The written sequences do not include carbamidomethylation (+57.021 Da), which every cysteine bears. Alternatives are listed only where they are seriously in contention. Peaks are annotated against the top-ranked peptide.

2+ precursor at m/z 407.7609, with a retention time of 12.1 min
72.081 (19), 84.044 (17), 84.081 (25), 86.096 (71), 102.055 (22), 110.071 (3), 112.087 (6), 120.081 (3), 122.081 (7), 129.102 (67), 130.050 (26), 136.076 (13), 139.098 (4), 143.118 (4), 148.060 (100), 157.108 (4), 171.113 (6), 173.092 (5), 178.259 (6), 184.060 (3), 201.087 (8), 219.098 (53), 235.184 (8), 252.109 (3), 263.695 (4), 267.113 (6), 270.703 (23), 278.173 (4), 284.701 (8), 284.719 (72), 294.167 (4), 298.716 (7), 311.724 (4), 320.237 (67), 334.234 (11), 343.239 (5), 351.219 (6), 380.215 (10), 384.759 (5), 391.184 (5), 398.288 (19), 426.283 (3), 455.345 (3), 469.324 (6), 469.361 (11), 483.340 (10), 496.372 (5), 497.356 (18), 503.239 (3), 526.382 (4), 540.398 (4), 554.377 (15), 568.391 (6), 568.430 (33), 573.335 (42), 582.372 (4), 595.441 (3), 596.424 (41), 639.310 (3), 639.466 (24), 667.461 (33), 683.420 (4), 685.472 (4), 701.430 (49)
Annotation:
mz,ion
148.060,y1 +E
219.098,y2 +A
573.335,y5 +RVV
701.430,y6 +K
351.219,y6++
398.288,b3 +LKR
497.356,b4 +V
596.424,b5 +V
298.716,b5++
667.461,b6 +A
334.234,b6++
130.050,y1-H2O
201.087,y2-H2O
683.420,y6-H2O
469.361,a4
568.430,a5
639.466,a6
143.118,internal-VA-CO
171.113,internal-VA
426.283,internal-RVVA
483.340,internal-KRVV
72.081,Imm-V
84.044,Imm-E-H2O
84.081,Imm-K-NH3
86.096,Imm-L/I
102.055,Imm-E
112.087,Imm-R-NH3
ID: LKRVVAE [near certain]
Modifications: none
Formula: C36H67N11O10
Precursor mass error: +0.0 ppm
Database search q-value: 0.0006
Organism: Homo sapiens

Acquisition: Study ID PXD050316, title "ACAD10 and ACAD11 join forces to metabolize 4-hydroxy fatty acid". Organism of origin: Homo sapiens. The study examines how ACAD10 and ACAD11 metabolize 4-hydroxy fatty acids and how ACAD10 is internally cleaved during maturation. This dataset contains proteomic analysis of HA-tagged ACAD10 pulled down from HepG2 cells, used to map the internal cleavage site of ACAD10 by searching with trypsin or GluC (semi-specific) digestion settings. Sample details: material: cell lysate affinity pull-down; extract: anti-HA pull-down. Digest: Glu-C. Precursors were fragmented using HCD; instrument: Orbitrap Fusion Lumos.